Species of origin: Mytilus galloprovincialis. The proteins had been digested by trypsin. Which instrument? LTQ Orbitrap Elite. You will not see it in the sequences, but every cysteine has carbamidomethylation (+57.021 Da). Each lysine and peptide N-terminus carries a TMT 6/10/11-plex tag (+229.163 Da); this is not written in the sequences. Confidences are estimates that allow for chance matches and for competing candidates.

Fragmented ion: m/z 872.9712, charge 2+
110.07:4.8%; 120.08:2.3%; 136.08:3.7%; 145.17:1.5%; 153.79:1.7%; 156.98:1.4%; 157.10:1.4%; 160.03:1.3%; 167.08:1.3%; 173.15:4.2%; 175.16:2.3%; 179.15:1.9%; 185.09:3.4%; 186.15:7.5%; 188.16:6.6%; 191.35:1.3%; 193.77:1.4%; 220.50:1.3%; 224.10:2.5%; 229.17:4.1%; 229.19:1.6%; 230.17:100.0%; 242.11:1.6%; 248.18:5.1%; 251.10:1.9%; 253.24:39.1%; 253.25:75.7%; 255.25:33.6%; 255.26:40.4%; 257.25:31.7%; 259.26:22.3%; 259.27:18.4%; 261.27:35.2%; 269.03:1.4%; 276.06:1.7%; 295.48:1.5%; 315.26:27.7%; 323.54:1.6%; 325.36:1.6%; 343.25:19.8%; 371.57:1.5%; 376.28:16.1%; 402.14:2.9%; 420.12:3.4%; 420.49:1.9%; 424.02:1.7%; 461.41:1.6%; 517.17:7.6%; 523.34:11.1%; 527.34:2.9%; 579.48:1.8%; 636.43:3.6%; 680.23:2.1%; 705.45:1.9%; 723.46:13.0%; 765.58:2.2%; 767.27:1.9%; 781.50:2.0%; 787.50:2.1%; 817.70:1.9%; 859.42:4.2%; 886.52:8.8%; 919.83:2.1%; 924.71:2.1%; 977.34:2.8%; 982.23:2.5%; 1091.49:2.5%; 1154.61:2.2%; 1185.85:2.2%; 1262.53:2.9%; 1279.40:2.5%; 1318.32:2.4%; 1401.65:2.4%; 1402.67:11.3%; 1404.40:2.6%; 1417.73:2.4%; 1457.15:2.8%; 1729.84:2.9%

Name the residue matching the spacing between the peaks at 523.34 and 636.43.
Peak-to-peak difference 113.09; matches leucine or isoleucine (L/I), residue mass 113.08.

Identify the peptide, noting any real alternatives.
LPSGCDYSLFK
Reliability: 0.99

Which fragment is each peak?
imm F = 120.08, imm Y = 136.08, tag ion = 230.17, a1 = 315.26, b1 = 343.25, y1 = 376.28, y2 = 523.34, b3 = 527.34, y3 = 636.43, y4-H2O = 705.45, y4 = 723.46, b6 = 859.42, y5 = 886.52

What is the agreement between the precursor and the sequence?
Calculation gives m/z 872.9708, hence an error of +0.4 ppm.

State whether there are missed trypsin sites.
No, none.

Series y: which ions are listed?
y1, y2, y3, y4 and y5.

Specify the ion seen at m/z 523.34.
m/z 523.34 is identified as y2, representing the last 2 residues (FK), charge 1+.